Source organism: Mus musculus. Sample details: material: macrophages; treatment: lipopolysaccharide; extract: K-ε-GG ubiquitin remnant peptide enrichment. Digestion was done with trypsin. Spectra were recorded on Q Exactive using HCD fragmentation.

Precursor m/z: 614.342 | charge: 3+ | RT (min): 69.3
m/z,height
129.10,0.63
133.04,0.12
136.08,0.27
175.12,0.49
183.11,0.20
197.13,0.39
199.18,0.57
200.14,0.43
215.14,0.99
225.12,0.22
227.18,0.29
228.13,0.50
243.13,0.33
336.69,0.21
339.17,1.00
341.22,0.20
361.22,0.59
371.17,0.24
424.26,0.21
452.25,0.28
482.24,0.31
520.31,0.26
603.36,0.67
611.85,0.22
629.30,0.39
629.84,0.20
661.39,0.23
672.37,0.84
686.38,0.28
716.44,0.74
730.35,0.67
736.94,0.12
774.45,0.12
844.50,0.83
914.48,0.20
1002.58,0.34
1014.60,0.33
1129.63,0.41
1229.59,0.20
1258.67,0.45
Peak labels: 175.12 y1+, 199.18 int LI-CO, 200.14 int LN-CO, 215.14 a2+, 225.12 b2-H2O+, 227.18 int LI, 228.13 int LN, 243.13 b2+, 339.17 b3-H2O+, 341.22 int LNL, 361.22 y3+, 452.25 b4-H2O+, 603.36 y4+, 629.84 y10++, 686.38 y11++, 716.44 y5+, 844.50 y6+, 1014.60 y8+, 1129.63 y9+, 1258.67 y10+
Suggested sequence: ELNLIEDGLQLK(+114.04)SVR
Match confidence: 0.99
Formula: C79H137N23O27
Monoisotopic mass: 1840.0054 Da
Protein: AI607873 protein (Ifi207, B2RWU7)
Residues: 988-1002
Cleavage: one end was not made by the enzyme
Order not shown by the fragments: E1-L2, N3-L4, G8-L9, S13-V14